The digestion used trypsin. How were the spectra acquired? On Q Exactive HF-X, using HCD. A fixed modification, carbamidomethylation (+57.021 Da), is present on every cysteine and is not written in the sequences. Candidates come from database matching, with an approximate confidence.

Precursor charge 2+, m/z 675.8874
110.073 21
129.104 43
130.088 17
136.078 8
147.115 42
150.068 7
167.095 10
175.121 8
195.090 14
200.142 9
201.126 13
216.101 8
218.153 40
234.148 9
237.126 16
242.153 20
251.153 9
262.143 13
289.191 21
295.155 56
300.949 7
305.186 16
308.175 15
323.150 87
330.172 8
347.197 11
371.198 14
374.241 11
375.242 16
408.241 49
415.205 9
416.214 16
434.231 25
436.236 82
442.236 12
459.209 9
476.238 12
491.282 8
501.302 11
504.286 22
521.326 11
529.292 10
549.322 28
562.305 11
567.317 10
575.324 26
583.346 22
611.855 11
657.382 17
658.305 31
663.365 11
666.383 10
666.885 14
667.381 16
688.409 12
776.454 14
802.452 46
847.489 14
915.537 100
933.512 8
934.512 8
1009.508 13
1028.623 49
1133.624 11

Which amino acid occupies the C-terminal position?
Lysine (K)

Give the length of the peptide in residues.
It contains 14 residues.

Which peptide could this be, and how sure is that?
- GAGHIINIASQAAK (confident, 99%)

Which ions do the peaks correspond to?
y1: 147.115
y2: 218.153
y3: 289.191
y5: 504.286
y6: 575.324
y7: 688.409
y8: 802.452
y9: 915.537
y10: 1028.623
y11^2+: 583.346
y12^2+: 611.855
b4: 323.150
b5: 436.236
b6: 549.322
b7: 663.365
b8: 776.454
b9: 847.489
b12: 1133.624
b12^2+: 567.317
y1-18: 129.104
y1-17: 130.088
y2-18: 200.142
y2-17: 201.126
a4: 295.155
a5: 408.241
a6: 521.326
p-18^2+: 666.885
int(GH-28): 167.095
int(GH): 195.090
int(SQ): 216.101
int(HI): 251.153
int(GHI): 308.175
immonium H: 110.073
p-18^2+ isotope: 667.381

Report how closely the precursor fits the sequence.
Expected m/z 675.8781; deviation +13.8 ppm.

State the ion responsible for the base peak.
What appears at m/z 915.537 is y9, namely the last 9 residues (INIASQAAK), charge 1+.

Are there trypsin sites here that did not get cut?
None.

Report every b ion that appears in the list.
b4, b5, b6, b7, b8, b9 and b12.